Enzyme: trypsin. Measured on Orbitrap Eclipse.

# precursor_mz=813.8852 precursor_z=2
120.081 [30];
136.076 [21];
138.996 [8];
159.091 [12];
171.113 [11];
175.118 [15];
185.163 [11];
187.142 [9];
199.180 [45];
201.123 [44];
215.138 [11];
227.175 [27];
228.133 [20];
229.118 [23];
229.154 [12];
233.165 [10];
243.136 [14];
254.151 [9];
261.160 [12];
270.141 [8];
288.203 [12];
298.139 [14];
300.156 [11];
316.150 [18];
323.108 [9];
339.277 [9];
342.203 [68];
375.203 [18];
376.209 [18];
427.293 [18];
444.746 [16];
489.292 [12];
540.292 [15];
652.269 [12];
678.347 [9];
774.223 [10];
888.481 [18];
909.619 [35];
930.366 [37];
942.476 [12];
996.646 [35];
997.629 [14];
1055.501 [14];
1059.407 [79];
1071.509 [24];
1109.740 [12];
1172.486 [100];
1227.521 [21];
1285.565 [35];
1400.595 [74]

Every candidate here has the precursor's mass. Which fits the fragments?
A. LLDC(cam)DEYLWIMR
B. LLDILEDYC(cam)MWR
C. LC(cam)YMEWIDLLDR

It's B: LLDILEDYC(cam)MWR. Matched b and y ions by option: 5 for A, 9 for B and 1 for C.

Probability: 99%
Explained peaks:
1172.486 → y8+
1059.407 → y7+
1400.595 → y10+
342.203 → b3+
199.180 → a2+
201.123 → internal LD-CO
930.366 → y6+
1285.565 → y9+
227.175 → b2+
229.118 → internal LD
136.076 → immonium Y
175.118 → y1+
243.136 → internal LE
159.091 → immonium W
652.269 → y4+
215.138 → internal LE-CO